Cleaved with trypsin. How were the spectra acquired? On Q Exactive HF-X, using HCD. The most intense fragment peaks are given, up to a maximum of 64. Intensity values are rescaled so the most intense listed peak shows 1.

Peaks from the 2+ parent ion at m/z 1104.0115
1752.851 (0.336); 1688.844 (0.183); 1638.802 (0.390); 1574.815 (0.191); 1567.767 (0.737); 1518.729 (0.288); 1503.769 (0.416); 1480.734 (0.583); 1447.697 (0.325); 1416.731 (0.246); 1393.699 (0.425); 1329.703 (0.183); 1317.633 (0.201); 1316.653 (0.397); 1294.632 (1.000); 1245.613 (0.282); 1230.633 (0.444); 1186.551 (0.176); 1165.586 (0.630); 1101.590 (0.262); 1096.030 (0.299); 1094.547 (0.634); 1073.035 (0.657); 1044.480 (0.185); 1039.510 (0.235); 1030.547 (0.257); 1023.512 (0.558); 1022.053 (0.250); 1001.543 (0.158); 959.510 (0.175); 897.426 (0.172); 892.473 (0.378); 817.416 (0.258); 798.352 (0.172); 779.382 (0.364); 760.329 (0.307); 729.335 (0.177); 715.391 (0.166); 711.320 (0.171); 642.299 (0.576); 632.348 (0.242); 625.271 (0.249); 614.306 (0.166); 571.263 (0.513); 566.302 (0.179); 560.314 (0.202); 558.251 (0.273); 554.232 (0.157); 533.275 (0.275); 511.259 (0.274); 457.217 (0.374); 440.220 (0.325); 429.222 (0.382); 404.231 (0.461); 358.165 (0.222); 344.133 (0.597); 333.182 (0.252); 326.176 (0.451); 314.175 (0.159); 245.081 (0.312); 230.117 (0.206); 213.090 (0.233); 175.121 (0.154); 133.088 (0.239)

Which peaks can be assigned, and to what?
b2 245.081
y3 333.182
b3 358.165
b5 558.251
y5 560.314
y11-H2O^2 614.306
b7 760.329
y7 817.416
y9 1001.543
y11 1245.613
y12 1316.653
y13 1447.697
y14 1518.729

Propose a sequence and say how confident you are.
DELEAMAMADEAIQENIADK
Assignment confidence: high, 99%

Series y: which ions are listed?
y3, y5, y7, y9, y11, y12, y13 and y14.

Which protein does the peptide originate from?
Leucine--tRNA ligase (leuS, A0A1D2L472, Brochothrix thermosphacta), residues 768 to 787.